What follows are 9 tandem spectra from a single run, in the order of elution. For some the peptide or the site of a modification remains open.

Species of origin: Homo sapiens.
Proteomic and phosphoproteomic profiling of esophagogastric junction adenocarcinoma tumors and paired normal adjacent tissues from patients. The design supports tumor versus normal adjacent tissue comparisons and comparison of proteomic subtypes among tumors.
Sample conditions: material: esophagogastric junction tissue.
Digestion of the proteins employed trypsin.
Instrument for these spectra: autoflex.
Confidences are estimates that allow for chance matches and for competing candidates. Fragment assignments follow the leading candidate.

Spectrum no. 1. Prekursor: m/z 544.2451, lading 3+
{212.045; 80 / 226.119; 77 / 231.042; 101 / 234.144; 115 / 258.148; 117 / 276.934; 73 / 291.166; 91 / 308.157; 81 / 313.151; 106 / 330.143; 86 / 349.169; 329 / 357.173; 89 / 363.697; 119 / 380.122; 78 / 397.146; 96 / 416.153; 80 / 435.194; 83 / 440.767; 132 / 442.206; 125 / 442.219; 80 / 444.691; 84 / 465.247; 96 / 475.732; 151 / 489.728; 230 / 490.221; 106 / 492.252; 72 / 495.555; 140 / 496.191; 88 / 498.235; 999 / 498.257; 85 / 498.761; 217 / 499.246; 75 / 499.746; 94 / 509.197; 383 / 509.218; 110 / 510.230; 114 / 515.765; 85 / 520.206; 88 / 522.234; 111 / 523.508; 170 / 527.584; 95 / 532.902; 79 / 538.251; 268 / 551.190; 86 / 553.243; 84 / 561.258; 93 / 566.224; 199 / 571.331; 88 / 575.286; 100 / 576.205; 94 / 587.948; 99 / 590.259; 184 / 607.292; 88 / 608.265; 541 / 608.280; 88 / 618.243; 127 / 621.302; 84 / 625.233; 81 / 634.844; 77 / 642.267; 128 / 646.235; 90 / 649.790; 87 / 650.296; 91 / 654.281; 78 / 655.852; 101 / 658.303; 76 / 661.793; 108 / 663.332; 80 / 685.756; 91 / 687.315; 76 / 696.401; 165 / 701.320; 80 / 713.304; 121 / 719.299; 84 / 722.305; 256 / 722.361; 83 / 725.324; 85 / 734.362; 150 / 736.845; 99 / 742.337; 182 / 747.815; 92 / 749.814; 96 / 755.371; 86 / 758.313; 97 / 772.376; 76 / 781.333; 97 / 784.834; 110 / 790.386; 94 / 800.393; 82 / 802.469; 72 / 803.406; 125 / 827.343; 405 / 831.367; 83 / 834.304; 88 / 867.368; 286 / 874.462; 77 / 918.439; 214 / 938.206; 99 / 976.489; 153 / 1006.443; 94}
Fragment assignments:
y2	234.144
y3-H2O	313.151
b5-H2O	509.218
precursor-H2O 3+	538.251
y5	590.259
b6-NH3	625.233
b6	642.267
y12 2+	649.790
y12 2+ isotope	650.296
b7	713.304
y14 2+	742.337
b8	827.343
y8	918.439
Matches:
1) FNAHGDANTIVC[Carbamidomethyl]N[Ammonia-loss]SK | unlikely, 30%
2) FNAHGDAN[Ammonia-loss]TIVC[Carbamidomethyl]NSK | unlikely, 5%
3) something unlisted | likely, 65%
Positional isomers that this scan does not fully resolve.
Measured neutral mass: 1629.713 Da

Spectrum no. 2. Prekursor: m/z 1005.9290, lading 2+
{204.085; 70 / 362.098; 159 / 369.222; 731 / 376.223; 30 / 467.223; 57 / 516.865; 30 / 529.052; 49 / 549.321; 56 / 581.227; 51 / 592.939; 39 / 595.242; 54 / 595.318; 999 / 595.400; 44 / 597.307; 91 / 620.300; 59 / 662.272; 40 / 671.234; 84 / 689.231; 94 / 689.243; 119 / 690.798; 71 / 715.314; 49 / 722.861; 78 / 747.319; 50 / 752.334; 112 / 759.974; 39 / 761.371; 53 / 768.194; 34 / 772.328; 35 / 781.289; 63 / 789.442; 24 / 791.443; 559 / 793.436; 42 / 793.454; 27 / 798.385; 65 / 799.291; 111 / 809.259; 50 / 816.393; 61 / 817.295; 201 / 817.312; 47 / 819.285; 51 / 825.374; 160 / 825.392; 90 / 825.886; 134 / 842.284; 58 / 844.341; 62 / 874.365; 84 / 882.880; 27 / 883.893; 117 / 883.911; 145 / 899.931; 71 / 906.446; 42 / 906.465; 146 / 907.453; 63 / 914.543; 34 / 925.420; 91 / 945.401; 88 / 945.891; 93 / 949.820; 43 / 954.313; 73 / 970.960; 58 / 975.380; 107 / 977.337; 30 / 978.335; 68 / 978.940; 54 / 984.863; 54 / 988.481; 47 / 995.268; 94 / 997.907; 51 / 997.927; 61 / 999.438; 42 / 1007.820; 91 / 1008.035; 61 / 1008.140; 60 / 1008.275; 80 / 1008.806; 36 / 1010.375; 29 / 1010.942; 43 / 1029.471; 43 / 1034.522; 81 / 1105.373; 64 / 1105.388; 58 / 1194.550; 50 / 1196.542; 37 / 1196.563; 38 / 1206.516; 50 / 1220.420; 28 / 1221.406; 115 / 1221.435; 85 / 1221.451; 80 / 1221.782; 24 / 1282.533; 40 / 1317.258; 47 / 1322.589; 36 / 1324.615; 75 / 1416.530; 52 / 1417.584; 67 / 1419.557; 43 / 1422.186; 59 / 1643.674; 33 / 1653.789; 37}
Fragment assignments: -
Matches: no peptide assigned
Measured neutral mass: 2009.843 Da

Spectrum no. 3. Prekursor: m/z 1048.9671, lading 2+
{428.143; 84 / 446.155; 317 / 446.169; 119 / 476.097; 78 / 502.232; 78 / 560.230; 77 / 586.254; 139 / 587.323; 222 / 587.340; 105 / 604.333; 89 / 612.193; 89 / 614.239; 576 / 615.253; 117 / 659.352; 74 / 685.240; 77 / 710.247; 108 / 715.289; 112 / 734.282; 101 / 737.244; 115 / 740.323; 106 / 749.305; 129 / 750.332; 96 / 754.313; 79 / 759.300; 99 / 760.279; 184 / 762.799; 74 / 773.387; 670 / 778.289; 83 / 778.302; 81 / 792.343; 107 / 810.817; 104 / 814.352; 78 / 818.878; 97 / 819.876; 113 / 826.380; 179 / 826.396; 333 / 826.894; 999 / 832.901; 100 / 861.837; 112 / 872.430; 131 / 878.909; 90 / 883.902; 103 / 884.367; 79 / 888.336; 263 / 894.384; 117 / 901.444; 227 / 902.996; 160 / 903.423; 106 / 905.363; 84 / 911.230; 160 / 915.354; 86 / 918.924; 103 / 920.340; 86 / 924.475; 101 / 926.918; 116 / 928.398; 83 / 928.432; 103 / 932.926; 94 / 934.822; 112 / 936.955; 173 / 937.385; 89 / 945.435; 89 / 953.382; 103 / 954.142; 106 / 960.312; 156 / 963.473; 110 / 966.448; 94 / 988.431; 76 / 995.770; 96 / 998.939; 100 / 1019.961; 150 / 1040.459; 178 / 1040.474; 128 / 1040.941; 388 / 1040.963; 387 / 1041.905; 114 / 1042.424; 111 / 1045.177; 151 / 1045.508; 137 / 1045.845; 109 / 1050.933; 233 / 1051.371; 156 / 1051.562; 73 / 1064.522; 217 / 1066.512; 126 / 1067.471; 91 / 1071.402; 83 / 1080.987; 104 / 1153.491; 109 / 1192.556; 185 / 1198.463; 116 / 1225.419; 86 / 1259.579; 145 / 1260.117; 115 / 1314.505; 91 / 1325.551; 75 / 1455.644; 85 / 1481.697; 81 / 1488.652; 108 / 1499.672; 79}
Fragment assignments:
b4-H2O	428.143
b4	446.155
y5	587.323
b6	614.239
b7-H2O	759.300
y7	773.387
y14 2+	826.396
y15 2+	883.902
b8-NH3	888.336
y8	901.444
b8	905.363
y16-NH3 2+	918.924
precursor-NH3 2+	1040.459
precursor-NH3 2+ isotope	1040.963
y9	1064.522
y10	1192.556
Matches:
1) [Carbamidomethyl]-GESDPAYQQYQDAANNLR | unlikely, 35%
2) something unlisted | likely, 65%
Measured neutral mass: 2095.920 Da

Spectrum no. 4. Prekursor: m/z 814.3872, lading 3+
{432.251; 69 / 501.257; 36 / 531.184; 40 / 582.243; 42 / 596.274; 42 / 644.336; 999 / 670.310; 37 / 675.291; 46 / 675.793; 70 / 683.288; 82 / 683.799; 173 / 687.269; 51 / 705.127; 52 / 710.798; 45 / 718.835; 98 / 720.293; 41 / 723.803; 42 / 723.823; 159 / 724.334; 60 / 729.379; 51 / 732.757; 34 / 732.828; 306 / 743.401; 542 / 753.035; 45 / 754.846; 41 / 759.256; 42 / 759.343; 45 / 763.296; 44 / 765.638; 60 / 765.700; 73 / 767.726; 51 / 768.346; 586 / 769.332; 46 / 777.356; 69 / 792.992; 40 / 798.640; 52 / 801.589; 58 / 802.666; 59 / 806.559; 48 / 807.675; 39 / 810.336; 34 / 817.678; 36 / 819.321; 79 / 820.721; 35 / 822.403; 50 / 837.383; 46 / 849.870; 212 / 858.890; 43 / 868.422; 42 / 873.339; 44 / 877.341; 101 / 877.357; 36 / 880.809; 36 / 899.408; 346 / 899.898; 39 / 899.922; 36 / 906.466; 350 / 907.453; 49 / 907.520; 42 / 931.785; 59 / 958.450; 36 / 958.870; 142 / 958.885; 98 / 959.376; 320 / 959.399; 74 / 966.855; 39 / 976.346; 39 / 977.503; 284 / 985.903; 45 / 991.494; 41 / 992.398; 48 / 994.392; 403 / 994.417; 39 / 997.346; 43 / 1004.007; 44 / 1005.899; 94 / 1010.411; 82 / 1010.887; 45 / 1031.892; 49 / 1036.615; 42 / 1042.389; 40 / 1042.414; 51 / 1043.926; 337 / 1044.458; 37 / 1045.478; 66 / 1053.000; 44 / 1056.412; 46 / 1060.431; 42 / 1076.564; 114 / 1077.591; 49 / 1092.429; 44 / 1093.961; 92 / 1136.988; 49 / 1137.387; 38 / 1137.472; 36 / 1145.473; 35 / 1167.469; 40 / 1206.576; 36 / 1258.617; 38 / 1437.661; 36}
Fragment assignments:
y4	432.251
y6	644.336
b12 2+	683.288
b13-H2O 2+	723.823
b13 2+	732.828
y7	743.401
b14-H2O 2+	759.343
b14 2+	768.346
b15 2+	849.870
b16 2+	899.408
y8	906.466
y9	977.503
y19 2+	1045.478
y10	1076.564
Matches:
1) THIQDNHDGT[Dehydrated]YTVAYVPDVTGR | unlikely, 10%
2) THIQDNHDGTYT[Dehydrated]VAYVPDVTGR | unlikely, 10%
3) THIQD[Dehydrated]NHDGTYTVAYVPDVTGR | unlikely, 10%
4) THIQDNHD[Dehydrated]GTYTVAYVPDVTGR | unlikely, 10%
5) something unlisted | possible, 60%
Positional isomers that this scan does not fully resolve.
Measured neutral mass: 2440.140 Da

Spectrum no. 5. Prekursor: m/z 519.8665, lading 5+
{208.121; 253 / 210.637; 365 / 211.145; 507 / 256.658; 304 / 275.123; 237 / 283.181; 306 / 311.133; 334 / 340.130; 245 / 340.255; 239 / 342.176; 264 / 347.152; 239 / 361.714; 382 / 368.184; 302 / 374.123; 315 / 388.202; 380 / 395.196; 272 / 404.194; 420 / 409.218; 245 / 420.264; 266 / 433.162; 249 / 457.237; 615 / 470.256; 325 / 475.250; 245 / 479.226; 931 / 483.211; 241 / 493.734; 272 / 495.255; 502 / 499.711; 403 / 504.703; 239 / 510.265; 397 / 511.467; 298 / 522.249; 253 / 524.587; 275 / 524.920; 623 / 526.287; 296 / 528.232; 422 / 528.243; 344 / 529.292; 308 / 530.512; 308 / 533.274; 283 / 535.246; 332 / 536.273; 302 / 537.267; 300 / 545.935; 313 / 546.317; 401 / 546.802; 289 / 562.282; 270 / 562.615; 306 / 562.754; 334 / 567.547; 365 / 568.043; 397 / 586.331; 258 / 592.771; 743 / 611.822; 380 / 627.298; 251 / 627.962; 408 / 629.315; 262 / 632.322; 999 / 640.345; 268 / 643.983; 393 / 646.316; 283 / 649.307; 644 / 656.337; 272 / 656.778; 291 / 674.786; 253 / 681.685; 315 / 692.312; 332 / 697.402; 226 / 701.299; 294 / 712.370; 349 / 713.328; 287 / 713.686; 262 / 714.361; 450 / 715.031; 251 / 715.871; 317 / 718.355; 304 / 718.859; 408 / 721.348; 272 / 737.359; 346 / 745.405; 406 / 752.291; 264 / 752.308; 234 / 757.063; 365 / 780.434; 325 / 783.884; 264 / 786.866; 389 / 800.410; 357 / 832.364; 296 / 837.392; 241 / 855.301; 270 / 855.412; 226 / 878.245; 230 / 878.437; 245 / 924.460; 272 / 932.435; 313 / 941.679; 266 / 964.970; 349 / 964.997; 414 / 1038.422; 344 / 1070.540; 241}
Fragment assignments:
b3-H2O	311.133
b4	457.237
y13 3+	524.587
y5-NH3	529.292
y9 2+	535.246
b5-H2O	536.273
b5-NH3	537.267
y5	546.317
y14 3+	562.282
y14 3+ isotope	562.615
y10 2+	592.771
y11 2+	649.307
b12-H2O 2+	697.402
y18 3+	713.686
y7	780.434
y16 2+	964.970
Matches:
1) [Delta:H(2)C(2)]-TSNKPLMIIHHLDEC[Carbamidomethyl]PHSQALK | unlikely, 30%
2) something unlisted | likely, 70%
Measured neutral mass: 2594.296 Da

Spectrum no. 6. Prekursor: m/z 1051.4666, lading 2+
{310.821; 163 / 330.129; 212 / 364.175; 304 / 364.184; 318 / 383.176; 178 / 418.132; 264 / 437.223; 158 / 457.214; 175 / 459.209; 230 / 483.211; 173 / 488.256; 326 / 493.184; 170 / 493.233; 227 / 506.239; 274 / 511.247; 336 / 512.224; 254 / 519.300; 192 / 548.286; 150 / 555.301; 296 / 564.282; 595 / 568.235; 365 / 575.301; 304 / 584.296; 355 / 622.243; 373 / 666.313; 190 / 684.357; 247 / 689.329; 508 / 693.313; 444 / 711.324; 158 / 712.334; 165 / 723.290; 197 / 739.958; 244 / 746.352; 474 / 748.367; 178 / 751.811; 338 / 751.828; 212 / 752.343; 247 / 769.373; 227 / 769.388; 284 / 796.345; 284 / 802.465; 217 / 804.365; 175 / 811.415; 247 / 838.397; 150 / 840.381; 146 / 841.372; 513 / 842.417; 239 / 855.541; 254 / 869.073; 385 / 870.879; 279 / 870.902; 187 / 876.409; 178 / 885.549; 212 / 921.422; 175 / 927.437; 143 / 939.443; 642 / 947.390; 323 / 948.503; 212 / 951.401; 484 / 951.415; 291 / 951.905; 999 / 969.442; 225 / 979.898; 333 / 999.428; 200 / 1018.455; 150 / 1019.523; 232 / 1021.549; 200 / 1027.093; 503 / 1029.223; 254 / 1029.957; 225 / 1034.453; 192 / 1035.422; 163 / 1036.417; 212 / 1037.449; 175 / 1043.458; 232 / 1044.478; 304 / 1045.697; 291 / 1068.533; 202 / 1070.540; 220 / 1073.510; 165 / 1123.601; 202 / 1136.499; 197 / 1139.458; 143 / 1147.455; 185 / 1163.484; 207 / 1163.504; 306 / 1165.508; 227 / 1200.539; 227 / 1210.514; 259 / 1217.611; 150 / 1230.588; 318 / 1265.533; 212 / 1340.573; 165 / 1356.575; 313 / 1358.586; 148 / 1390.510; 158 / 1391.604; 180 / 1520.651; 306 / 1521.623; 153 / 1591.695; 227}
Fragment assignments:
int AEE	330.129
b3	364.184
y3	488.256
b4	511.247
b5-H2O	564.282
y4	575.301
y5	689.329
b6-H2O	693.313
b6	711.324
y6	746.352
y12-H2O 2+	751.828
y13 2+	796.345
b7	840.381
b8-H2O	921.422
b8	939.443
y15 2+	951.415
y8	1035.422
y9	1163.484
b10-NH3	1210.514
b11	1356.575
y11	1391.604
y12	1520.651
y13	1591.695
Matches:
1) TVYFAEEVQC[Carbamidomethyl]EGNSFH[Carbamidomethyl]K | likely, 70%
2) something unlisted | unlikely, 30%
Measured neutral mass: 2100.919 Da

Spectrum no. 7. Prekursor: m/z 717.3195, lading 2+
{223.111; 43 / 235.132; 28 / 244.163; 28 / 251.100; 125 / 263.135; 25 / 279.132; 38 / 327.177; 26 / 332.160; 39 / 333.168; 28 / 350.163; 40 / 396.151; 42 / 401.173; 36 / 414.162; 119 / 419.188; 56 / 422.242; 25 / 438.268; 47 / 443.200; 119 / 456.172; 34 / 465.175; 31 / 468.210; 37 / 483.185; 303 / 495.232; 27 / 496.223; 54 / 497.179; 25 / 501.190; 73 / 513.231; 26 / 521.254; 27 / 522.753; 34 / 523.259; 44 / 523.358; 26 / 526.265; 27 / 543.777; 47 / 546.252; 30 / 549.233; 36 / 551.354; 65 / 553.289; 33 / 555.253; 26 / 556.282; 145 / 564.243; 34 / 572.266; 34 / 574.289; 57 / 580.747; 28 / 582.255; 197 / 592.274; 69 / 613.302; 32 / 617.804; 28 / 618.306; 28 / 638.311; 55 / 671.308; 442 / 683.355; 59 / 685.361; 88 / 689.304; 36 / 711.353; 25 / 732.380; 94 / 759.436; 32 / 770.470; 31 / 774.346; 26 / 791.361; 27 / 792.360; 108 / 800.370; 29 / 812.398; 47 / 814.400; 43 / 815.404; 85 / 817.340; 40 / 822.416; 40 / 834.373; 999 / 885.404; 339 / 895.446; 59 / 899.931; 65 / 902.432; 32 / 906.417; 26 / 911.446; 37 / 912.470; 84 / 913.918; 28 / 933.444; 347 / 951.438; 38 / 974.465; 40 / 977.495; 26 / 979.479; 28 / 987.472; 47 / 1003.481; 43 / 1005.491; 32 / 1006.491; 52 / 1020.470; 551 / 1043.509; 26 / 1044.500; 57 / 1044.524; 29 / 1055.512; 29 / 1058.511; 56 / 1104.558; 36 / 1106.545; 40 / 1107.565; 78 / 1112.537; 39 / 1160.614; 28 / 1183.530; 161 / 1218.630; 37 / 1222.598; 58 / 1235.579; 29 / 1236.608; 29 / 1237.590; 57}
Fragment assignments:
a2	223.111
b2	251.100
int VY	263.135
b3-H2O	396.151
b3	414.162
y4	443.200
b4-H2O	483.185
b4	501.190
int YYSV	513.231
y5	556.282
b5-H2O	582.255
y10 2+	592.274
y6	671.308
y7-NH3	817.340
y7	834.373
y8	933.444
y9	1020.470
y10	1183.530
Matches:
1) SYYSVYDLGN[Ammonia-loss]NR | unlikely, 35%
2) SYYSVYDLGNN[Ammonia-loss]R | unlikely, 35%
3) something unlisted | unlikely, 30%
Positional isomers that this scan does not fully resolve.
Measured neutral mass: 1432.624 Da

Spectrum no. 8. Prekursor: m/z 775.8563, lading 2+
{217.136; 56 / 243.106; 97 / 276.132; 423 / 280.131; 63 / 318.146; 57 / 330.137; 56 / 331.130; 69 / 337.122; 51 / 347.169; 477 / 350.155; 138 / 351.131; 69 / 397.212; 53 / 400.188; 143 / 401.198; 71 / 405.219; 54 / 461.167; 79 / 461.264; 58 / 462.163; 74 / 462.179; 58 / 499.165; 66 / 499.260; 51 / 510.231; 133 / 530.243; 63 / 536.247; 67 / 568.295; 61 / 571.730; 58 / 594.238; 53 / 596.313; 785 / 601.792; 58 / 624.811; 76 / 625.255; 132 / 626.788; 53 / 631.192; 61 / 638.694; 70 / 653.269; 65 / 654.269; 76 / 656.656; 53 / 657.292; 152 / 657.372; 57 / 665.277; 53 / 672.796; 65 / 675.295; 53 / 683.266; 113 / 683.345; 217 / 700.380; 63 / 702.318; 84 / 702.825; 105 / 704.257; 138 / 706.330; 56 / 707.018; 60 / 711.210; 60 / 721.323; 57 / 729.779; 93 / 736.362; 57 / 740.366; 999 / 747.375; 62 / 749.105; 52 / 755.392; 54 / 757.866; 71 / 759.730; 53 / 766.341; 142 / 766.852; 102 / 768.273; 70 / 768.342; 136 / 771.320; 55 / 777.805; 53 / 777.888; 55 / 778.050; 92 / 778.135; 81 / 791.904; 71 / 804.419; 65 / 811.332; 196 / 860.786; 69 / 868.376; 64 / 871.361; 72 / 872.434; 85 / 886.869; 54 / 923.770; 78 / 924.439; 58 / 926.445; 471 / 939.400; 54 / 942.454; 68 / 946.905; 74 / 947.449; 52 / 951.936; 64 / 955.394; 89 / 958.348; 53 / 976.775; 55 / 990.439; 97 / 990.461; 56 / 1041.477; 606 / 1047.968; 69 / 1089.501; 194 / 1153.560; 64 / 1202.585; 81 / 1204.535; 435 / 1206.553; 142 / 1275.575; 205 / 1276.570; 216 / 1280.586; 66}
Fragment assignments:
b2	276.132
b3	347.169
y3	400.188
y4	499.260
b4	510.231
y5	596.313
b5	625.255
y6	683.345
y12 2+	702.318
y12 2+ isotope	702.825
y7	740.366
precursor-H2O 2+	766.852
b6	811.332
b7	868.376
y8	926.445
b8	955.394
y9	1041.477
y10	1204.535
y11	1275.575
y11 isotope	1276.570
Matches:
1) FQAYDWGSPVQN[Ammonia-loss]R | possible, 50%
2) FQAYDWGSPVQ[Ammonia-loss]NR | unlikely, 25%
3) something unlisted | unlikely, 25%
Positional isomers that this scan does not fully resolve.
Measured neutral mass: 1549.698 Da

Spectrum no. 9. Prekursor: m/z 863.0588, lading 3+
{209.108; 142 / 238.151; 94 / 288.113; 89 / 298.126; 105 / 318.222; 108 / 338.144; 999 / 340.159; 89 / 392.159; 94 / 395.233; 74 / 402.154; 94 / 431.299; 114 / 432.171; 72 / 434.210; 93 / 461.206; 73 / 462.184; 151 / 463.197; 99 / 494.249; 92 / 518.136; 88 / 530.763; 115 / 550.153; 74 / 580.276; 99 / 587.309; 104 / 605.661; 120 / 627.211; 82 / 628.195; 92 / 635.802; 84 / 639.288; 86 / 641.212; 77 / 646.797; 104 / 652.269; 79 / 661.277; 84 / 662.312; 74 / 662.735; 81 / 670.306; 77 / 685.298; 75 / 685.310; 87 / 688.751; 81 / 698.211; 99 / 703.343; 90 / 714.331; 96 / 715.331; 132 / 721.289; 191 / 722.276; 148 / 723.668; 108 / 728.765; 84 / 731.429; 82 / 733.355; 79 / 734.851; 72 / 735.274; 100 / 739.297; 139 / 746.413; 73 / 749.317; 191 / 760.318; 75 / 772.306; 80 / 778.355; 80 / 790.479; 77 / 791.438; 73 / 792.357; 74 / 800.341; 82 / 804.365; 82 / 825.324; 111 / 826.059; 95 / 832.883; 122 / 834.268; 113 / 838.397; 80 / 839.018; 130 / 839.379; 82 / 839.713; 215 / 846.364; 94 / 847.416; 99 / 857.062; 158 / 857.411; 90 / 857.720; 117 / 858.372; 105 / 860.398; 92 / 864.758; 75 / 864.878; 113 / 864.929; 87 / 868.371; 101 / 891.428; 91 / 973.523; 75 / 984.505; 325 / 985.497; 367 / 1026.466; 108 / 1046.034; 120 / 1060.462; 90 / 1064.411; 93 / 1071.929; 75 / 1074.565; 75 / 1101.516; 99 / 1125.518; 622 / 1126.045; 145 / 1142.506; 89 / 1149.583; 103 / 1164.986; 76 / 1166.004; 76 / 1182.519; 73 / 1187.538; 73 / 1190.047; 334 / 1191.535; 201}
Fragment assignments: -
Matches: unassigned
Measured neutral mass: 2586.155 Da